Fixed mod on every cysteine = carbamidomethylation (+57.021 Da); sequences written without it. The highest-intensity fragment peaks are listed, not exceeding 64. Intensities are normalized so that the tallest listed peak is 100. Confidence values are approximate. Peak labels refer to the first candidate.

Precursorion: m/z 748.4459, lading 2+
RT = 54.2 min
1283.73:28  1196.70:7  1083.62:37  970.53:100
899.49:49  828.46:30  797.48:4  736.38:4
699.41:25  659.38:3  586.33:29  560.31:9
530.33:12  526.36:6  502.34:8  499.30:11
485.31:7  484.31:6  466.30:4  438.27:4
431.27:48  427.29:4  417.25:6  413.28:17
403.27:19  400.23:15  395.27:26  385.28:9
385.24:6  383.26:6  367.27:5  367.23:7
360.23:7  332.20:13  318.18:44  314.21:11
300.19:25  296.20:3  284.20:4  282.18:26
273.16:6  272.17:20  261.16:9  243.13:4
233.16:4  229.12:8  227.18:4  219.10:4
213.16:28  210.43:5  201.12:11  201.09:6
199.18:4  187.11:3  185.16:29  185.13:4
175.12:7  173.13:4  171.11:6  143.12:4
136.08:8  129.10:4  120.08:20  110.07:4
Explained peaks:
- 173.13: internal SL-CO
- 175.12: y1
- 185.13: internal IA
- 185.16: a2
- 187.11: internal VS
- 199.18: internal LI-CO
- 201.09: internal AE
- 201.12: internal SL
- 213.16: b2
- 227.18: internal LI
- 243.13: internal EL
- 272.17: y2
- 282.18: b3-H2O
- 296.20: internal SLI-H2O
- 300.19: b3
- 314.21: internal SLI
- 385.24: internal SLIA
- 385.28: a4
- 395.27: b4-H2O
- 400.23: y3
- 413.28: b4
- 499.30: y4
- 526.36: b5
- 586.33: y5
- 699.41: y6
- 797.48: b8
- 828.46: y7
- 899.49: y8
- 970.53: y9
- 1083.62: y10
- 1196.70: y11
- 1283.73: y12
Putative peptide: IVSLIAAELSVQPR
Estimated confidence: 0.99
Mods: none; Monoisotopic mass: 1494.8770 Da; Share of listed intensity explained: 66%; Cleavages seen: 12 of 13; Protein: Transcriptional accessory protein (tex, Q0KBQ7); Protein positions: 12-25; Organism: Cupriavidus necator; Order not shown by the fragments: I1-V2

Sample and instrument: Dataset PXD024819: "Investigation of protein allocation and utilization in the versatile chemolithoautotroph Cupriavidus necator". This sample is of Cupriavidus necator H16 origin. Conditions of this sample: strain: H16 (DSM 428); genome: GCA_000009285.2; material: whole cells; setting: chemostat steady state; medium: minimal medium, ammonium limitation (fructose carbon source); dilution rate: 0.20 per hour. Digestion protease: trypsin. Acquired on Q Exactive HF with HCD.